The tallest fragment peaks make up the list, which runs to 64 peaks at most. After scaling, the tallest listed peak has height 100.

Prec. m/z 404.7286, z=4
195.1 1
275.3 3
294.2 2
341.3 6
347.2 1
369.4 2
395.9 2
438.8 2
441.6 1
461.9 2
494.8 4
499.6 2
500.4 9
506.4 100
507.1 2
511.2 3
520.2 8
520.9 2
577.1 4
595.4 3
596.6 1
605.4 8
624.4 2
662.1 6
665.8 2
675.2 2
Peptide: VGHIGLYR[+10.0083]DPETLK[+8.0142], 0.99
PTMs: a heavy SILAC label on R8 and a heavy SILAC label on K14
Formula: C60[13C]12H116N14[15N]6O21
Calculated monoisotopic mass: 1614.8849 Da
Backbone bonds with an ion: 7 of 13
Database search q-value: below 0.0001
From protein: Uracil phosphoribosyltransferase (upp, A6QIV6)
Protein's organism: Staphylococcus aureus
Order not fixed by the main ion series: G2-H3, Y7-D9, P10-E11, T12-K14
Explained peaks:
369.4: y3
500.4: y13-H2O 3+
506.4: y13 3+
520.2: y8 2+
577.1: y9 2+
595.4: y5
596.6: y5 iso1
605.4: y10 2+
662.1: y11 2+

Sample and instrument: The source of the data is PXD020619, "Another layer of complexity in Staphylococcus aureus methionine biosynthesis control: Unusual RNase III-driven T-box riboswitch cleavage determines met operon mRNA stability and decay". Biological source: Staphylococcus aureus subsp. aureus str. Newman. The proteins underwent trypsin digestion. Fragment masses are of low resolution, good to about 0.5 m/z.